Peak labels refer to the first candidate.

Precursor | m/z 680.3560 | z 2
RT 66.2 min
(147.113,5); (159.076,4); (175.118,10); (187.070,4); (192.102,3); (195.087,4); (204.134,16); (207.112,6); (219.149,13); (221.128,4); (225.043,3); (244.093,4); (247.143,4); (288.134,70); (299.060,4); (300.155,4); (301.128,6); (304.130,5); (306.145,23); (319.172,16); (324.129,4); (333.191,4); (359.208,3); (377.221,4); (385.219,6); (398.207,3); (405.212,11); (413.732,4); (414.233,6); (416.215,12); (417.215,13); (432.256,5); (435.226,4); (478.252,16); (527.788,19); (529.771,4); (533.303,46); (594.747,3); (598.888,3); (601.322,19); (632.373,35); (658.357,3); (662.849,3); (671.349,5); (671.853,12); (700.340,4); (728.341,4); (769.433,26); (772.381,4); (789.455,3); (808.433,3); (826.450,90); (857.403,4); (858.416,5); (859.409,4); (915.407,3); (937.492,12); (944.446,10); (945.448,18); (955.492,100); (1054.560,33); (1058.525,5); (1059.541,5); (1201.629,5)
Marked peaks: 955.492 = y9, 826.450 = y8, 288.134 = b3-H2O, 533.303 = y5, 632.373 = y6, 1054.560 = y10, 769.433 = y7, 306.145 = b3, 527.788 = y10++, 601.322 = y11++, 478.252 = y9++, 319.172 = y3, 219.149 = internal FV-CO, 937.492 = y9-H2O, 405.212 = b4, 175.118 = y1, 385.219 = y7++, 432.256 = y4, 1201.629 = y11, 671.349 = prec-H2O++, 377.221 = a4, 195.087 = internal GH, 728.341 = b7, 324.129 = internal EGH, 159.076 = b2, 700.340 = a7, 413.732 = y8++, 247.143 = internal FV, 187.070 = internal EG, 808.433 = y8-H2O
Leading candidate: GTFVEGHVTLGSR (very high)
Modified residues: none
Formula: C59H94N18O19
Mass error: +2.3 ppm
Matched intensity: 76%
Bond coverage: 10 of 12
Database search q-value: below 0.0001
Order not fixed by the main ion series: G1-T2, G11-S12

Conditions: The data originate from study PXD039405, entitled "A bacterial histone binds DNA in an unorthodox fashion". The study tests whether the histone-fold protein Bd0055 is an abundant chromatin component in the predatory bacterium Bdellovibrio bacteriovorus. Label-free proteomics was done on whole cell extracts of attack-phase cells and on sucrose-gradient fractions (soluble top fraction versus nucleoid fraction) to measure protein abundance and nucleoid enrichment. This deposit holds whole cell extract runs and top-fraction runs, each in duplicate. Recorded for this sample: organism: Bdellovibrio bacteriovorus; material: cells; extract: whole cell extract; method: Q Exactive, HCD, 120 min gradient. Cleavage enzyme: trypsin. Dissociation method: HCD.